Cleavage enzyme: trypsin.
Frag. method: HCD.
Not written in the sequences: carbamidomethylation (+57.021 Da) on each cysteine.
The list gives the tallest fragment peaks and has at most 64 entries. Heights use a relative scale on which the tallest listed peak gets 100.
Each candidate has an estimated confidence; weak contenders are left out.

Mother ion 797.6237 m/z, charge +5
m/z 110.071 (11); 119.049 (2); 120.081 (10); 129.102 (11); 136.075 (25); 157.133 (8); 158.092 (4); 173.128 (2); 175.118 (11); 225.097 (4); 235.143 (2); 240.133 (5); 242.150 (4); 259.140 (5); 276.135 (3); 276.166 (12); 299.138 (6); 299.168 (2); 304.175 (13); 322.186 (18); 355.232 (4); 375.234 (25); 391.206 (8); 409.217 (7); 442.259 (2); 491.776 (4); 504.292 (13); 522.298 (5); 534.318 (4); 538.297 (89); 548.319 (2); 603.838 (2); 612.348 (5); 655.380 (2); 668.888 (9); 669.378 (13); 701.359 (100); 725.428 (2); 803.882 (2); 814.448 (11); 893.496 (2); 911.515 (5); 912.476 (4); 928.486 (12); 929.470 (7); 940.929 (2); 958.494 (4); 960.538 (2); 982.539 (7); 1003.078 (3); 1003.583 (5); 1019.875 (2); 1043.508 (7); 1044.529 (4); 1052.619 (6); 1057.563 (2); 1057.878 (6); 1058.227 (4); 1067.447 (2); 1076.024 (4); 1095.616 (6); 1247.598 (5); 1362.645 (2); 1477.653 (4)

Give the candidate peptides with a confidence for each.
AIHSIFKNAIQLLQEKGLVFQKDDGFDNLYYVTR, probability 0.99

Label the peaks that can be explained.
110.071 immonium H, 120.081 immonium F, 136.075 immonium Y, 157.133 a2+, 158.092 y1-NH3+, 175.118 y1+, 225.097 int. HS, 242.150 int. IQ, 259.140 y2-NH3+, 276.135 int. FQ, 276.166 y2+, 299.168 int. NAI, 304.175 b3-H2O+, 322.186 b3+, 355.232 int. IQL, 375.234 y3+, 391.206 b4-H2O+, 409.217 b4+, 491.776 b9++, 504.292 b5-H2O+, 522.298 b5+, 538.297 y4+, 548.319 b10++, 603.838 b11-NH3++, 612.348 b11++, 668.888 b12++, 669.378 b6+, 701.359 y5+, 725.428 b13++, 814.448 y6+, 893.496 b8-H2O+, 911.515 b8+, 928.486 y7+, 940.929 y15++, 982.539 b9+, 1003.078 b18++, 1003.583 b18++ 13C, 1043.508 y8+, 1052.619 b19++, 1057.563 b28+++, 1095.616 b10+, 1247.598 y10+, 1477.653 y12+

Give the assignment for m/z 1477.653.
The ion at m/z 1477.653 is y12+, corresponding to the last 12 residues (DDGFDNLYYVTR), charge 1+.

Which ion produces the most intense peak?
m/z 701.359 is due to y5+, that is, the last 5 residues (YYVTR), charge 1+.

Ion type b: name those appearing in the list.
b3, b4, b5, b6, b8, b9, b10, b11, b12, b13, b18, b19 and b28.

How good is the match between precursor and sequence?
m/z (calc) = 797.6262; error = -3.1 ppm.